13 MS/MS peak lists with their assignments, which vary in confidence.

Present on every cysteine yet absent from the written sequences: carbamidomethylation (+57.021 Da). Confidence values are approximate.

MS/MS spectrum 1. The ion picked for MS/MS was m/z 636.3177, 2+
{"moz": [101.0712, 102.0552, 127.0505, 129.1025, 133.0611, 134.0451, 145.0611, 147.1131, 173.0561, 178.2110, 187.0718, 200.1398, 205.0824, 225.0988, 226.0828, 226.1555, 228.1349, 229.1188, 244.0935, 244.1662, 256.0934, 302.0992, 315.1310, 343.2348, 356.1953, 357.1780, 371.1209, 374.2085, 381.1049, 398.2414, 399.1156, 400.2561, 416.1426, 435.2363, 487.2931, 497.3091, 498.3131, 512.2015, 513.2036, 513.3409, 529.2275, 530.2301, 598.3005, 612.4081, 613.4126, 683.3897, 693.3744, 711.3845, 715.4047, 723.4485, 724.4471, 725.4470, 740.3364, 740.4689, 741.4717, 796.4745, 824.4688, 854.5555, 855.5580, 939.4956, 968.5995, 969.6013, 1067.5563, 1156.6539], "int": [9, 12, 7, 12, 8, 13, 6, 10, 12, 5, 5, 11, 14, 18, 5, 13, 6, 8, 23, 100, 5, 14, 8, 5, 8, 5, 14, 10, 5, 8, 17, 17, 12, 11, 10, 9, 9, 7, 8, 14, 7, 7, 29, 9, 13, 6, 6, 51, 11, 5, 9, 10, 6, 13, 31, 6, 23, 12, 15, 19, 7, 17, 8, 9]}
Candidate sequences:
1. SHPLYLLN(+0.98)QAD 0.99
Elemental formula: C57H86N14O19
Monoisotopic mass: 1270.6194 Da
Backbone bonds with an ion: 8 of 10
Assigned peaks: imm(Q) = 101.07, y1 = 134.05, y2-H2O = 187.07, y2 = 205.08, b2 = 225.10, y3-H2O = 315.13, b6++ = 356.20, internal LN(+0.98)Q = 357.18, internal PLY = 374.21, b4 = 435.24, internal PLYL = 487.29, b5 = 598.30, a6 = 683.39, b6-H2O = 693.37, b6 = 711.38, internal PLYLLN(+0.98) = 715.40, a7 = 796.47, b7 = 824.47, b8 = 939.50, b9 = 1067.56

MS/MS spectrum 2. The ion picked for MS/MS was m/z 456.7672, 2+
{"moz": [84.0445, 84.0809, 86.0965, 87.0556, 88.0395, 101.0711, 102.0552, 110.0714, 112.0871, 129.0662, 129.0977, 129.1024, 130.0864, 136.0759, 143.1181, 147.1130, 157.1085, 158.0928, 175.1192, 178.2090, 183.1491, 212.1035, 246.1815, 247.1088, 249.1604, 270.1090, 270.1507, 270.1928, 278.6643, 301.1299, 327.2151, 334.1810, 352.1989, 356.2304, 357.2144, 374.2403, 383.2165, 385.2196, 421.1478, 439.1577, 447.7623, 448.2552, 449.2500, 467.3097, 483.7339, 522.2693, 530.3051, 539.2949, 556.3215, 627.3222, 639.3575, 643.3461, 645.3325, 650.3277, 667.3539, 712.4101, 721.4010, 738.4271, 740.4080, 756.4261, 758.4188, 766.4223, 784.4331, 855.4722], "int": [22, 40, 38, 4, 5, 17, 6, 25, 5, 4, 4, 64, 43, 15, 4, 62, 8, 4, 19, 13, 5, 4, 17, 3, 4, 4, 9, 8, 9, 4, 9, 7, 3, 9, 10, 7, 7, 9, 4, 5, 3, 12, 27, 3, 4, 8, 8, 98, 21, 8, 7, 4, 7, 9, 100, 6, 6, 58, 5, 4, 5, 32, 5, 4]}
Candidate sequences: unknown

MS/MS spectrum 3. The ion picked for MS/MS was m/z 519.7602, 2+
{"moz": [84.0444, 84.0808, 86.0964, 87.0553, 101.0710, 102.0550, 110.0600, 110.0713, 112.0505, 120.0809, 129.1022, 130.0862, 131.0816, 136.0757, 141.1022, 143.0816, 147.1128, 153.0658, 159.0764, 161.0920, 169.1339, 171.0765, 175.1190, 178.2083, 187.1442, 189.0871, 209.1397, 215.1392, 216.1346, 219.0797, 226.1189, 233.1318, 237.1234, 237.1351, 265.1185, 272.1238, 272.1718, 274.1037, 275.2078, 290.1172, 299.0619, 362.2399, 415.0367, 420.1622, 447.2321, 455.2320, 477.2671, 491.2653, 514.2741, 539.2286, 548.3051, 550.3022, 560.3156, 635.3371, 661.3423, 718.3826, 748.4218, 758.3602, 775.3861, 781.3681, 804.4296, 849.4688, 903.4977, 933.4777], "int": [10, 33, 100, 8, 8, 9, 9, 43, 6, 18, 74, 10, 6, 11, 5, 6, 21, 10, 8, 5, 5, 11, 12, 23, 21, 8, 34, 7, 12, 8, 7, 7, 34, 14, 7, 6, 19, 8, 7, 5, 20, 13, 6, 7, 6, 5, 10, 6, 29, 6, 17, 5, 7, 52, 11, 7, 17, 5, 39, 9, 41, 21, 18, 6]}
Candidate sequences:
1. (+42.01)-IYQN(+0.98)N(+0.98)SKK 0.90
2. (+42.01)-IYQ(+0.98)NN(+0.98)SKK 0.05
Elemental formula: C45H71N11O17
Monoisotopic mass: 1037.5029 Da
Backbone bonds with an ion: 4 of 7
Assigned peaks for the first candidate: imm(Q-NH3) = 84.04, imm(K-NH3) = 84.08, imm(L/I) = 86.10, imm(Q) = 101.07, y1-H2O = 129.10, y1-NH3 = 130.09, imm(Y) = 136.08, y1 = 147.11, y2 = 275.21, y3 = 362.24, y4 = 477.27

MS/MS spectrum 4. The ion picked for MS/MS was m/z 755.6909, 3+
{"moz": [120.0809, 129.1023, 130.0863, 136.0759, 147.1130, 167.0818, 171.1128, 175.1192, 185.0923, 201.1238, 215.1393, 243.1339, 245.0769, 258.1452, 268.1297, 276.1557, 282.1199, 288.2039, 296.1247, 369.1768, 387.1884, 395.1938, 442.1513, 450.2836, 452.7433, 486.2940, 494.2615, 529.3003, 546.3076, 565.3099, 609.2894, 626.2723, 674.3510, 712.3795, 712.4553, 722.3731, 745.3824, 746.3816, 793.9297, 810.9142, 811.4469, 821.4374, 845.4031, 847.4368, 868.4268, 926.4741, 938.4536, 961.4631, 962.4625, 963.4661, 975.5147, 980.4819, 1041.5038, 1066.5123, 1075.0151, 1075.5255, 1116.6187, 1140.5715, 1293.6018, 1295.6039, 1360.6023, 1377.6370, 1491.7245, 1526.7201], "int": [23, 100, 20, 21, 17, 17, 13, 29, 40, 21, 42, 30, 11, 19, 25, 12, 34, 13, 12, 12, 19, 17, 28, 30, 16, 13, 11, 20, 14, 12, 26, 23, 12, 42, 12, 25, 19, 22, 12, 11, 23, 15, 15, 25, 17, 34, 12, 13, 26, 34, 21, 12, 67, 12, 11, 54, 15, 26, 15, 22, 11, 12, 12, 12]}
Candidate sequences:
1. IEM(+15.99)GKYEEQVDDVFDKFR isolated at M+1 0.99
Elemental formula: C100H150N24O34S
Monoisotopic mass: 2263.0467 Da
Backbone bonds with an ion: 10 of 17
Assigned peaks: imm(F) = 120.08, imm(Y) = 136.08, y1 = 175.12, a2 = 215.14, b2 = 243.13, y3 = 450.28, y4 = 565.31, b6-CH4SO = 674.35, y5 = 712.38, y6 = 811.45, y7 = 926.47, y8 = 1041.50, y9 = 1140.57, y12 = 1526.72

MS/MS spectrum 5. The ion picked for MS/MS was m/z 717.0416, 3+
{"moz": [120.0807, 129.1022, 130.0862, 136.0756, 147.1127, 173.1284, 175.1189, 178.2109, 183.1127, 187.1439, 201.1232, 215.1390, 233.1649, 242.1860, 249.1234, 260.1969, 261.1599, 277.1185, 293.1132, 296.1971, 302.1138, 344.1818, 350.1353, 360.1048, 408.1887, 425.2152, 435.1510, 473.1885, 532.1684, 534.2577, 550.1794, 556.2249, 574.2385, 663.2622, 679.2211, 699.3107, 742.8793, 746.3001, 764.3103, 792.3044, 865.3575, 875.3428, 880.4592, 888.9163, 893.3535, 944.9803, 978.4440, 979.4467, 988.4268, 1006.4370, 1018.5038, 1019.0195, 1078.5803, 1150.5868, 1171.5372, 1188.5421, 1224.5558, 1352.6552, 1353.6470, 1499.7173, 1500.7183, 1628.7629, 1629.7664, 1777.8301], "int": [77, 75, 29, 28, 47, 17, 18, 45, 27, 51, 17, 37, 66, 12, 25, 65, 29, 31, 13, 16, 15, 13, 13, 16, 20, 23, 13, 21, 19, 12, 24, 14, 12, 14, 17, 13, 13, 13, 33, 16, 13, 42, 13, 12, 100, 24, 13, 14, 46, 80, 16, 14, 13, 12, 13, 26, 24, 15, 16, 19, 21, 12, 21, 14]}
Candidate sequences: unidentified

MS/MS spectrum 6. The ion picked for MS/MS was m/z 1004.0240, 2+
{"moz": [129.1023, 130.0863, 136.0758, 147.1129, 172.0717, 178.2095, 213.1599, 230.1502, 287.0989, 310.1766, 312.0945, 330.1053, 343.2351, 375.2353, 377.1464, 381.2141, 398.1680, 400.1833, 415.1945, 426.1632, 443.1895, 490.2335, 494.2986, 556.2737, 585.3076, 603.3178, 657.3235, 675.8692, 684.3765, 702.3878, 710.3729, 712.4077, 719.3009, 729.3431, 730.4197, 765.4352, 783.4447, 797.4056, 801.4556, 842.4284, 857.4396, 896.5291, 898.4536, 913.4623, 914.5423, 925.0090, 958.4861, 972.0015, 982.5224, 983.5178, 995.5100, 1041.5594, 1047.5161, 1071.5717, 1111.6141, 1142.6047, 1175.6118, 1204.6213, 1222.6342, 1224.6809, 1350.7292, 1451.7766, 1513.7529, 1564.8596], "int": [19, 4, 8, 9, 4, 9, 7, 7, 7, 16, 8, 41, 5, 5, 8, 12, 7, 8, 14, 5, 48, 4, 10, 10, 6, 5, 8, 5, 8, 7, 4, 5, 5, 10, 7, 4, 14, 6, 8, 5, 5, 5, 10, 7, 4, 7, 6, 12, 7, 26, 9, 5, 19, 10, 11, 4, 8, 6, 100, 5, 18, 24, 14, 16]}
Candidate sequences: none found

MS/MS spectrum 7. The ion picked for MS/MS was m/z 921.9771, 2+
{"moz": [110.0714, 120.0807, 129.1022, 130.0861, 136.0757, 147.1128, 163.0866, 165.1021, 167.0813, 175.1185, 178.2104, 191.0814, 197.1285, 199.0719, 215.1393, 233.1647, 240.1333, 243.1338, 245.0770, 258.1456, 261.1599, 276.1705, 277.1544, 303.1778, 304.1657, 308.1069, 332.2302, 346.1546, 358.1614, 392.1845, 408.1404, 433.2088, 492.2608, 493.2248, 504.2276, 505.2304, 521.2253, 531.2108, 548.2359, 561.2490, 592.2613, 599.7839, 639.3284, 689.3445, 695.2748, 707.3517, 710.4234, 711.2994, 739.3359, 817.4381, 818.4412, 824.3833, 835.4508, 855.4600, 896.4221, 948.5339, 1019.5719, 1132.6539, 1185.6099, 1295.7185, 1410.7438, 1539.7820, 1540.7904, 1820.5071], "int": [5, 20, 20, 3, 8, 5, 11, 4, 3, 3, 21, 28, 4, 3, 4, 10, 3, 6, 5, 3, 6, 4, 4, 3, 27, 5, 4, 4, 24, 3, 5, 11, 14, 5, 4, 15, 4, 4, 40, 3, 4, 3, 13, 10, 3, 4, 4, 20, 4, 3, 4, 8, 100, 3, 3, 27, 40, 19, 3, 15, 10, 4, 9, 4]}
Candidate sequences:
1. (+42.01)-FIEDYLAIPVFCGKK isolated at M+1 0.99
Elemental formula: C88H132N18O23S
Monoisotopic mass: 1840.9433 Da
Backbone bonds with an ion: 11 of 14
Assigned peaks: imm(F) = 120.08, y1-H2O = 129.10, y1-NH3 = 130.09, imm(Y) = 136.08, y1 = 147.11, internal PV = 197.13, internal IE-CO = 215.14, internal IE = 243.13, internal ED = 245.08, internal YL = 277.15, internal FC = 308.11, y3 = 332.23, internal CGK = 346.15, internal IED = 358.16, internal DYL = 392.18, internal EDY = 408.14, y4 = 492.26, internal FCGK = 493.22, internal PVFC = 504.23, internal PVFC M+1 = 505.23, internal IEDY = 521.23, internal PVFCG = 561.25, y5 = 639.33, internal PVFCGK = 689.34, y7 = 835.45, y8 = 948.53, y9 = 1019.57, y10 = 1132.65, b10-H2O = 1185.61, y11 = 1295.72, y12 = 1410.74, y13 = 1539.78, y13 M+1 = 1540.79

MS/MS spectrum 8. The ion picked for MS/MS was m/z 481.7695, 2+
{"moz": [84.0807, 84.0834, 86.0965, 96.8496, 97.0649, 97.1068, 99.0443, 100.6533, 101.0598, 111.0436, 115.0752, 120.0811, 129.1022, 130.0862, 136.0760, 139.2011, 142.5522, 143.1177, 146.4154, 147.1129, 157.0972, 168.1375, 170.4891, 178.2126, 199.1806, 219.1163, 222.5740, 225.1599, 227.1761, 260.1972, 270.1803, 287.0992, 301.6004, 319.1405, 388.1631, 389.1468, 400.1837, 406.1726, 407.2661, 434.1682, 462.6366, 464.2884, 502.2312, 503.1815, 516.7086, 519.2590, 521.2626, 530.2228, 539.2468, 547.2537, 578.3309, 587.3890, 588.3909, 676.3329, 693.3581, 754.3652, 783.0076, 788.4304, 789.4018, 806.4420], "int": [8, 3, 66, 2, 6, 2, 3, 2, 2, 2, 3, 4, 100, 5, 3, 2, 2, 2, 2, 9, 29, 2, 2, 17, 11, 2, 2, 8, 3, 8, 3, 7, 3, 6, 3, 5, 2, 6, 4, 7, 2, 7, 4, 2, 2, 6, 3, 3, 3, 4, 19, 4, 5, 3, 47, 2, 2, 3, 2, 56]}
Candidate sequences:
1. (+42.01)-ILDNGFLK isolated at M+1 0.90
Elemental formula: C45H72N10O13
Monoisotopic mass: 960.5280 Da
Backbone bonds with an ion: 7 of 7
Assigned peaks: imm(K-NH3) = 84.08, imm(L/I) = 86.10, imm(F) = 120.08, y1-H2O = 129.10, y1-NH3 = 130.09, y1 = 147.11, y2 = 260.20, internal DNG = 287.10, internal NGF = 319.14, internal LDNG = 400.18, y3 = 407.27, internal DNGF = 434.17, y4 = 464.29, y5 = 578.33, y6-NH3 = 676.33, y6 = 693.36, y7-H2O = 788.43, y7 = 806.44

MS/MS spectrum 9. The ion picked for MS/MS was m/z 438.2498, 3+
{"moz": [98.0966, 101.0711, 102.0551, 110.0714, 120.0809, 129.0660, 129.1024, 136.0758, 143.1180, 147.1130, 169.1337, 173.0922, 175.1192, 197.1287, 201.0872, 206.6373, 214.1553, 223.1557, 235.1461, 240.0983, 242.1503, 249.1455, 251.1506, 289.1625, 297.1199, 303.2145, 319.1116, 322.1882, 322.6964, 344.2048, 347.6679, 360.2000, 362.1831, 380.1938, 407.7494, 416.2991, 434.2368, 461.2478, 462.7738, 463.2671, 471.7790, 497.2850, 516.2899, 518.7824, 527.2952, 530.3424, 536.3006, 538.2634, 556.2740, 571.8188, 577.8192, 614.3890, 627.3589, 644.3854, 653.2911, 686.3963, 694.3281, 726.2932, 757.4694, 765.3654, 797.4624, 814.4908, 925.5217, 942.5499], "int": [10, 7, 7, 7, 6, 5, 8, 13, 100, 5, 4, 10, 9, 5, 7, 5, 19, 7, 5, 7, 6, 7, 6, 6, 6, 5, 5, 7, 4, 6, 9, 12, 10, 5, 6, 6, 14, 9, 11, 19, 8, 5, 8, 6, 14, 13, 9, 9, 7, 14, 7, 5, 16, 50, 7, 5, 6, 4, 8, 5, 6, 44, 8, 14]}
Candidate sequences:
1. (+42.01)-VNVNSINNIKR 0.99
Elemental formula: C55H97N19O18
Monoisotopic mass: 1311.7259 Da
Backbone bonds with an ion: 6 of 10
Assigned peaks: y1 = 175.12, y2 = 303.21, y5++ = 322.70, y3 = 416.30, y4 = 530.34, b5-H2O = 538.26, b5 = 556.27, y10-NH3++ = 577.82, y5-NH3 = 627.36, y5 = 644.39, y6 = 757.47

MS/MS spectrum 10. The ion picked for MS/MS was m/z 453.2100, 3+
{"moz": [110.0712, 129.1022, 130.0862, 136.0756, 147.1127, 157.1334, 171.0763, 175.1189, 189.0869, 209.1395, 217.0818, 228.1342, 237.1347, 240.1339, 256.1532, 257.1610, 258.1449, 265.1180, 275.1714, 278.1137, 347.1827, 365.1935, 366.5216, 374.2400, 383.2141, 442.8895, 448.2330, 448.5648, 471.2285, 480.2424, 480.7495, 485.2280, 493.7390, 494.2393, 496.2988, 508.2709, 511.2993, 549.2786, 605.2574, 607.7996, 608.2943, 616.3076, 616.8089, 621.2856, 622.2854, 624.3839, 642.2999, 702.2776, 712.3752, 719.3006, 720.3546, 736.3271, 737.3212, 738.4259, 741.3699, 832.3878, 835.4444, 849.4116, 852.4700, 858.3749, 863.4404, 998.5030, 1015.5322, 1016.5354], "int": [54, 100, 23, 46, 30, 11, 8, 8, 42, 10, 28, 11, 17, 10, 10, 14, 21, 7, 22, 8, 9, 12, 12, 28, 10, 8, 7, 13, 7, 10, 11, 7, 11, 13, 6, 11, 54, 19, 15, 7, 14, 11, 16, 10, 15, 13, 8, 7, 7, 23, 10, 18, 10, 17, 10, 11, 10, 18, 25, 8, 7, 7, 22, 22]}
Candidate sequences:
1. NIT(+79.97)IVTTASN(+0.98)DK 0.40
2. NITIVT(+79.97)TASN(+0.98)DK 0.15
3. NITIVTT(+79.97)ASN(+0.98)DK 0.10
4. NITIVTTAS(+79.97)N(+0.98)DK 0.10
5. something else 0.25
Assigned peaks for the first candidate: y1-H2O = 129.10, y1-NH3 = 130.09, y1 = 147.11, y3++ = 189.09, b2 = 228.13, b5 = 621.29, y11++ = 622.29, b6-H3PO4 = 624.38, y7-H2O = 719.30, y7 = 737.32, b10-H3PO4 = 998.50

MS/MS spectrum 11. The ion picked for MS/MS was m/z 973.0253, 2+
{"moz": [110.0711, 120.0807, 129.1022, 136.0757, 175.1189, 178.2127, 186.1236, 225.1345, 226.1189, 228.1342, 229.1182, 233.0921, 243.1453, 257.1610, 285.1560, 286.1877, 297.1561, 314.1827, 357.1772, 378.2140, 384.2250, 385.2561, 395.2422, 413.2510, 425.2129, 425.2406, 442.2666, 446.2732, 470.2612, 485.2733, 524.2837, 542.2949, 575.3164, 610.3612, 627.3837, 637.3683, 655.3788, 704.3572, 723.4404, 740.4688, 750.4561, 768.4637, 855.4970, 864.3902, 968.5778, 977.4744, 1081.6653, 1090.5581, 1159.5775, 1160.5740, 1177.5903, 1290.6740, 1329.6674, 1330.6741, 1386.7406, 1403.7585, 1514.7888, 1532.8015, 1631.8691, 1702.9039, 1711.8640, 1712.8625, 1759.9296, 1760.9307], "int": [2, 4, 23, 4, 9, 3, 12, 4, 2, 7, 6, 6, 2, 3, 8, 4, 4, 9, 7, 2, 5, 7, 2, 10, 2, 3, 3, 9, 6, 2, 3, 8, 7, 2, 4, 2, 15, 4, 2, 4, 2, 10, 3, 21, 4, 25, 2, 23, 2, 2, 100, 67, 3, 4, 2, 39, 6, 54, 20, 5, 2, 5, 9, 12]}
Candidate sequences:
1. GKGAVELISLICEETGIR 0.99
Elemental formula: C83H145N23O28S
Monoisotopic mass: 1944.0350 Da
Backbone bonds with an ion: 14 of 17
Assigned peaks: y1 = 175.12, b2 = 186.12, b3-H2O = 225.13, b3-NH3 = 226.12, internal GAV = 228.13, internal VE = 229.12, b3 = 243.15, internal KGA = 257.16, a4 = 286.19, b4-NH3 = 297.16, b4 = 314.18, internal GAVE = 357.18, a5 = 385.26, b5-H2O = 395.24, b5 = 413.25, y4 = 446.27, b6-H2O = 524.28, b6 = 542.29, y5 = 575.32, a7 = 627.38, b7-H2O = 637.37, b7 = 655.38, y6 = 704.36, a8 = 740.47, b8-H2O = 750.46, b8 = 768.46, b9 = 855.50, y7 = 864.39, b10 = 968.58, y8 = 977.47, b11 = 1081.67, y9 = 1090.56, y10-H2O = 1159.58, y10-NH3 = 1160.57, y10 = 1177.59, y11 = 1290.67, y12-NH3 = 1386.74, y12 = 1403.76, y13-H2O = 1514.79, y13 = 1532.80, y14 = 1631.87, y15 = 1702.90, y16 = 1759.93, y16 M+1 = 1760.93

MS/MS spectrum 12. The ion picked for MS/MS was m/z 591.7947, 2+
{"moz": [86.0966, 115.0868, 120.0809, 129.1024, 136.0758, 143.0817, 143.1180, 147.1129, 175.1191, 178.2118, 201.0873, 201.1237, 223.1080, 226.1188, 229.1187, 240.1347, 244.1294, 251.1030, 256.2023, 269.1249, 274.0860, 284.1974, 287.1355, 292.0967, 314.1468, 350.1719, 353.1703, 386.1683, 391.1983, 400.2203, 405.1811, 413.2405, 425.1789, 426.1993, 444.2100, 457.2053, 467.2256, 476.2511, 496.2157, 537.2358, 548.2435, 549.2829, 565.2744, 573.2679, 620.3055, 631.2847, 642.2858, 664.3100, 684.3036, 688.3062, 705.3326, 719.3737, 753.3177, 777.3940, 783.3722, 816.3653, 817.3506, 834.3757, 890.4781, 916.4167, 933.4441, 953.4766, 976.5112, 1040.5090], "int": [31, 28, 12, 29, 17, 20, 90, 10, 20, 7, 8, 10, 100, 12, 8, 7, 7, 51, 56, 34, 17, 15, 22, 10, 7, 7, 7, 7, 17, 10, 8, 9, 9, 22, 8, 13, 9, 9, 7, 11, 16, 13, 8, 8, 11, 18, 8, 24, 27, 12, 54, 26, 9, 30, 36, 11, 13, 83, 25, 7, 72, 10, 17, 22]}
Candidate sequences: no peptide assigned

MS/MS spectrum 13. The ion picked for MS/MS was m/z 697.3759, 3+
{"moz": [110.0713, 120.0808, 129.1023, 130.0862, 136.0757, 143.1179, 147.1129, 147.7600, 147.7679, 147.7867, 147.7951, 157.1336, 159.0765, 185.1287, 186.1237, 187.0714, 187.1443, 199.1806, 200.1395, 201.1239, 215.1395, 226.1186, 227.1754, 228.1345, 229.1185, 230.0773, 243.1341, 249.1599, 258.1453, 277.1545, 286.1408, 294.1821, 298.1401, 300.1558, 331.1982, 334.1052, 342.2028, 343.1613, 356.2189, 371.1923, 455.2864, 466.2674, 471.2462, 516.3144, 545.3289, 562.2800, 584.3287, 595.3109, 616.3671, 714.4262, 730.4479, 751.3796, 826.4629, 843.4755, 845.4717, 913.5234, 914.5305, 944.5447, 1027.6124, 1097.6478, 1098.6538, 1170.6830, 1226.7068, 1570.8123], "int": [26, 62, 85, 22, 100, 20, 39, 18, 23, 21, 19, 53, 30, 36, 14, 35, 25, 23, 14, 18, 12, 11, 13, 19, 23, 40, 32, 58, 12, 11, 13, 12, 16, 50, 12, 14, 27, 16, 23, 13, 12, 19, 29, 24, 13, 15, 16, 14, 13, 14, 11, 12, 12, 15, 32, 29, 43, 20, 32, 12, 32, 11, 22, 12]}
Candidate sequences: none found

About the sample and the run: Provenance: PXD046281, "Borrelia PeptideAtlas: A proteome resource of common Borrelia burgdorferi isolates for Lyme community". The analysed material came from Borreliella burgdorferi. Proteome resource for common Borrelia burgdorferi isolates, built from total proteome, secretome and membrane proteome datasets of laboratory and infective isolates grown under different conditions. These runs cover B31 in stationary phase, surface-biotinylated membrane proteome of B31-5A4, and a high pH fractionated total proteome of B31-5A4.